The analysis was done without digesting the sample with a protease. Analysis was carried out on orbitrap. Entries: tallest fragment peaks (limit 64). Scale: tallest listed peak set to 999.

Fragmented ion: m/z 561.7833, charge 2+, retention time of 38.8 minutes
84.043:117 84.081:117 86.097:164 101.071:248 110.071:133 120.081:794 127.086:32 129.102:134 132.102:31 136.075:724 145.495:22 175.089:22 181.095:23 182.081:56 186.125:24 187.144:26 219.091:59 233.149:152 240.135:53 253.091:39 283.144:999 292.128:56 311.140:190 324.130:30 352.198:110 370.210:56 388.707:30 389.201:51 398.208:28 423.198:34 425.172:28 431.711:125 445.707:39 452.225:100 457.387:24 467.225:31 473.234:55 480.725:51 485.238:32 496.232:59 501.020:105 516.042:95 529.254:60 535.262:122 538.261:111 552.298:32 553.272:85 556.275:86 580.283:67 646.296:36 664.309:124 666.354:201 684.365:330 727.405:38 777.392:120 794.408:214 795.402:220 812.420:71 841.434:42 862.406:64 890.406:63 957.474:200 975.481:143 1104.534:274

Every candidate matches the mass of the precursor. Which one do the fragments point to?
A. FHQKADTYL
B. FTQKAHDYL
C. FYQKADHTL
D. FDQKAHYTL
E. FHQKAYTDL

The answer is C. b and y ions that find a matching peak: 3 for A, 3 for B, 12 for C, 6 for D and 3 for E.

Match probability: 99%
Peak labels: 283.144 a2; 120.081 Imm-F; 136.075 Imm-Y; 684.365 y6; 101.071 Imm-Q; 795.402 y7-NH3; 794.408 y7-H2O; 666.354 y6-H2O; 957.474 y8-H2O; 311.140 b2; 86.097 Imm-L/I; 233.149 y2; 975.481 y8; 110.071 Imm-H; 84.081 Imm-K-NH3; 84.043 Imm-Q-NH3; 538.261 y5-H2O; 352.198 y3-H2O; 452.225 internal-KADH; 556.275 y5; 553.272 precursor-NH3^2; 812.420 y7; 890.406 b7; 496.232 b8^2; 370.210 y3; 292.128 internal-YQ; 445.707 b7^2; 253.091 internal-DH; 485.238 y4; 132.102 y1; 467.225 y4-H2O; 324.130 internal-ADH; 398.208 y7-NH3^2